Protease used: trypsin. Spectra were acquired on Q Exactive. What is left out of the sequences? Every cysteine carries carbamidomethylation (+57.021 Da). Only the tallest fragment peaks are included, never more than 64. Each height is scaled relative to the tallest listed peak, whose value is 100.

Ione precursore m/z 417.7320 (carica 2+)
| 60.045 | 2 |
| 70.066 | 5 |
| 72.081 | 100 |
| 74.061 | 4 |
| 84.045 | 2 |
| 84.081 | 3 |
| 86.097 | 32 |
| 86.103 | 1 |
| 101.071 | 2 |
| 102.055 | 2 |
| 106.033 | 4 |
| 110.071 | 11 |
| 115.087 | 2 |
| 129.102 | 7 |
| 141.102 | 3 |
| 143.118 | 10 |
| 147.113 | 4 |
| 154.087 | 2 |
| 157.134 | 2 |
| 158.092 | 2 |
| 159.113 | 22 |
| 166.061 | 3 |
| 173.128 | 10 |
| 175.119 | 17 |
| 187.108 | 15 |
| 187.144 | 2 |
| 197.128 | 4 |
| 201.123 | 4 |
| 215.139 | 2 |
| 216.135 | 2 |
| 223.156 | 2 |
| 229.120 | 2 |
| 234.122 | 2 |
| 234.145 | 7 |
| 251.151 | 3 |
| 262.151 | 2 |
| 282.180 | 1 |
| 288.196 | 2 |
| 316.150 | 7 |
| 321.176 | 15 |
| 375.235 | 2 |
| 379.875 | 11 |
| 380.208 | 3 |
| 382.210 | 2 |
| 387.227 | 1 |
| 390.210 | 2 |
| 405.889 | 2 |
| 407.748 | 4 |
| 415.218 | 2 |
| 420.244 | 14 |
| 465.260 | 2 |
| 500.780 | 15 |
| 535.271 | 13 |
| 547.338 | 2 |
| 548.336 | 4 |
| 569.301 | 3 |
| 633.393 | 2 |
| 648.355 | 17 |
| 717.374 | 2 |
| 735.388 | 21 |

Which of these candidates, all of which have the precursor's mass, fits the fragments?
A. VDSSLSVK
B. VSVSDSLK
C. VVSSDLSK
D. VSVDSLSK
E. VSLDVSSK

E
b and y ions matched to peaks: 2 for A, 4 for B, 3 for C, 5 for D and 9 for E.

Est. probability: 0.99
Interpreted peaks:
60.045 imm(S)
72.081 imm(V)
84.081 imm(K-17)
86.097 imm(L/I)
129.102 y1-18
147.113 y1
159.113 a2
173.128 internal SL-28
187.108 b2
201.123 internal SL
216.135 y2-18
229.120 internal LD
234.145 y2
282.180 b3-18
316.150 internal SLD
321.176 y3
415.218 b4
420.244 y4
535.271 y5
648.355 y6
717.374 y7-18
735.388 y7